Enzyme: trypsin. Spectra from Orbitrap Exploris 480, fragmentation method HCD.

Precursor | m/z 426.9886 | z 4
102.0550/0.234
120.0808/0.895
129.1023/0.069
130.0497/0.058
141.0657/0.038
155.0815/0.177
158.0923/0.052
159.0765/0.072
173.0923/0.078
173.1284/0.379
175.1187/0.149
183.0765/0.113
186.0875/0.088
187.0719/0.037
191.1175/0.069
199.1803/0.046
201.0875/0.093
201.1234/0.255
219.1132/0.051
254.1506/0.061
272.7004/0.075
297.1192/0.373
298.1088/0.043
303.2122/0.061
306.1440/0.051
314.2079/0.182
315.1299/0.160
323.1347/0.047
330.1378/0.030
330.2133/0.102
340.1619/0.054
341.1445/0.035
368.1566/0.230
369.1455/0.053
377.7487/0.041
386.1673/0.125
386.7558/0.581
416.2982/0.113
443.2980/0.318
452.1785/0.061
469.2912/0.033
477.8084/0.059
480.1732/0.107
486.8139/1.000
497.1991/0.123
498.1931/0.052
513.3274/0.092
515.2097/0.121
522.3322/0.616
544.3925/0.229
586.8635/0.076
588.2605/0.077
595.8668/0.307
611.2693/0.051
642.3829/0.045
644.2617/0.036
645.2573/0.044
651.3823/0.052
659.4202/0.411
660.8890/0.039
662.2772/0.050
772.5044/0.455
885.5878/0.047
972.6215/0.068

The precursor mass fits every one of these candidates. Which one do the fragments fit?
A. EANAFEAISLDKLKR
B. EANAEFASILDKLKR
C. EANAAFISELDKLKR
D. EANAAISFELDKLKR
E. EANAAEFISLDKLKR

Final answer: B, EANAEFASILDKLKR.

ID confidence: confident, 99%
Explained peaks: a1 102.0550; imm. F 120.0808; int AS-H2O 141.0657; y1-NH3 158.0923; int AS 159.0765; a2 173.0923; int SI-CO 173.1284; y1 175.1187; b2-H2O 183.0765; int AN 186.0875; int FA-CO 191.1175; b2 201.0875; int SI 201.1234; int FA 219.1132; y4 2+ 272.7004; b3-H2O 297.1192; y2 303.2122; int FAS 306.1440; int SIL 314.2079; b3 315.1299; y5 2+ 330.2133; b4-H2O 368.1566; y6-H2O 2+ 377.7487; b4 386.1673; y6 2+ 386.7558; y3 416.2982; y7 2+ 443.2980; y8-H2O 2+ 477.8084; y8 2+ 486.8139; b5-H2O 497.1991; y9-H2O 2+ 513.3274; b5 515.2097; y9 2+ 522.3322; y4 544.3925; y10-H2O 2+ 586.8635; y10 2+ 595.8668; b6-H2O 644.2617; b6-NH3 645.2573; y11-H2O 2+ 651.3823; y5 659.4202; b6 662.2772; y6 772.5044; y7 885.5878; y8 972.6215